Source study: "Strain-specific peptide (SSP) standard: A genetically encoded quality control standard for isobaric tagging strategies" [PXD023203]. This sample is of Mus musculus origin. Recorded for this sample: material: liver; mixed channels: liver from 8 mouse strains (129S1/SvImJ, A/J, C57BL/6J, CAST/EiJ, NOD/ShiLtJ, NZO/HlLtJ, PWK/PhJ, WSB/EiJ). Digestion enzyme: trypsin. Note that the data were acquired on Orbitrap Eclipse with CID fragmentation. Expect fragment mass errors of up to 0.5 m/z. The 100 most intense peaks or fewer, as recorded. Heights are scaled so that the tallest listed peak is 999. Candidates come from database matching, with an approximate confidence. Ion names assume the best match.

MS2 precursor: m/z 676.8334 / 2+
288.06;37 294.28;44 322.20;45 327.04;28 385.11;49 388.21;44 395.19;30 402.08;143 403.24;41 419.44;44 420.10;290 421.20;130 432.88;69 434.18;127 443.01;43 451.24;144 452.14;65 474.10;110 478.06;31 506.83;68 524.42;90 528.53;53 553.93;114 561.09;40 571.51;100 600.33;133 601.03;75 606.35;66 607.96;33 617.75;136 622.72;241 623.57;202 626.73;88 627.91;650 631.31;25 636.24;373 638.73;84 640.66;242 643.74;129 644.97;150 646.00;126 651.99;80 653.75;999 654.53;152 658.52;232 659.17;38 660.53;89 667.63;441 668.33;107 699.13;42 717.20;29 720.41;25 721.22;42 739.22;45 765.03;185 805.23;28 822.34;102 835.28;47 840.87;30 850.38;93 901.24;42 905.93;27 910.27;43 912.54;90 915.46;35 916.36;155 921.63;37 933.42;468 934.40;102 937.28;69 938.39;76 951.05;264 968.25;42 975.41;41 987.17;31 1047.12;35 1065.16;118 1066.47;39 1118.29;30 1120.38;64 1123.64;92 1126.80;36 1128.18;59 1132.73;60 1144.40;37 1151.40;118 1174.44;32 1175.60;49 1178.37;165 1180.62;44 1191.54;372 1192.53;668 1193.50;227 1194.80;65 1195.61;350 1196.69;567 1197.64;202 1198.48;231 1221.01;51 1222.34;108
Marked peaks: 288.06 (y2), 402.08 (y3), 717.20 (y6), 933.42 (y8), 420.10 (b1), 636.24 (b3), 765.03 (b4), 822.34 (b5), 1065.16 (b7), 1178.37 (b8), 385.11 (y3-17), 699.13 (y6-18), 916.36 (y8-17), 667.63 (prec-18^2), 403.24 (y3+i), 934.40 (y8+i)
Peptide: [TMTpro]-DSET[Formyl]GENIR (fairly high)
PTMs: a TMTpro tag on the N-terminus and formylation on T4 | Elemental formula: C48[13C]7H90N14[15N]2O23 | Calculated mass: 1351.6540 Da | Intensity explained: 21% | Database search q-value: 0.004 | Protein: Stress-70 protein, mitochondrial (Hspa9, P38647) | Position in protein: 626-634 | Precursor neutral mass: 1351.652 Da | Order taken from the database: S2-E3